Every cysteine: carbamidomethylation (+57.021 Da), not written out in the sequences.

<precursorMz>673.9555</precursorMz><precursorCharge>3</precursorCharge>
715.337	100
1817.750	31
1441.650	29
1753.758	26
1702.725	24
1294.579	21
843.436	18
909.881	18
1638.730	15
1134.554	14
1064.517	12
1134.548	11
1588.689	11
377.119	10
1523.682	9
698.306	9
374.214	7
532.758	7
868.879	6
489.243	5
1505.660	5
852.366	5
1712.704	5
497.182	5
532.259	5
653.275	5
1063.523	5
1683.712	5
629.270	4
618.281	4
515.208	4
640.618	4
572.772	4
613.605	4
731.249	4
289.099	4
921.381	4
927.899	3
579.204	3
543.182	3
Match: TTDNM(+15.99)FCAGYKPEDAQR
ID confidence: near certain
Modifications: oxidation on M5
Molecular formula: C83H126N24O31S2
Theoretical neutral mass: 2018.8462 Da
Mass error: -0.8 ppm
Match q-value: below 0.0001
Protein: Prothrombin (f2, A0A8C9Y2Z2)
Assignments: [(374.214, "y3"), (489.243, "y4"), (618.281, "y5"), (715.337, "y6"), (843.436, "y7"), (1063.523, "y9"), (532.259, "y9++"), (1134.554, "y10"), (1294.579, "y11"), (1441.650, "y12"), (1588.689, "y13"), (1702.725, "y14"), (1817.750, "y15"), (579.204, "b5"), (653.275, "b11++"), (698.306, "y6-NH3"), (1638.730, "y14-CH4SO"), (1753.758, "y15-CH4SO"), (515.208, "b5-CH4SO")]

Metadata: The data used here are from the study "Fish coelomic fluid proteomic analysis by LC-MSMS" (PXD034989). Proteins were subjected to digestion with trypsin. Source instrument: timsTOF Pro.